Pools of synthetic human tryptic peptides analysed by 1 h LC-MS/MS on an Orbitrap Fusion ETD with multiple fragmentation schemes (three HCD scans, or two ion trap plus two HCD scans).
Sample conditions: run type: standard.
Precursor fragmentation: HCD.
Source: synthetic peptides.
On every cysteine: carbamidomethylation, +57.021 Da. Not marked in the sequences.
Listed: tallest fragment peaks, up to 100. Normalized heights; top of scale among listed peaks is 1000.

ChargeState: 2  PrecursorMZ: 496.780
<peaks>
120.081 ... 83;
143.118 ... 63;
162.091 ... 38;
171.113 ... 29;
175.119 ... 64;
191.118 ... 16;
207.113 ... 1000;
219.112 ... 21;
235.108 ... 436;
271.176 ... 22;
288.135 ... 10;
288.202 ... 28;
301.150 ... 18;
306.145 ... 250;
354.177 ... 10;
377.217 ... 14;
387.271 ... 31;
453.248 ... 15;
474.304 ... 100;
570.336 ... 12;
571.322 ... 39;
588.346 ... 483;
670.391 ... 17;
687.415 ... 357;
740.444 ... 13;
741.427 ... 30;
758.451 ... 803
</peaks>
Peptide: SFAVNSVLR
Match probability: 0.99
Competing matches: n/a
Matched intensity: 98%
Stretches of unproven order: S1-F2
Peak identities: 120.081: Imm-F; 143.118: internal AV-CO; 171.113: internal AV; 175.119: y1; 191.118: internal FA-CO; 207.113: a2; 219.112: internal FA; 235.108: b2; 271.176: y2-NH3; 288.135: b3-H2O; 288.202: y2; 301.150: internal VNS; 306.145: b3; 387.271: y3; 474.304: y4; 570.336: y5-H2O; 571.322: y5-NH3; 588.346: y5; 670.391: y6-NH3; 687.415: y6; 740.444: y7-H2O; 741.427: y7-NH3; 758.451: y7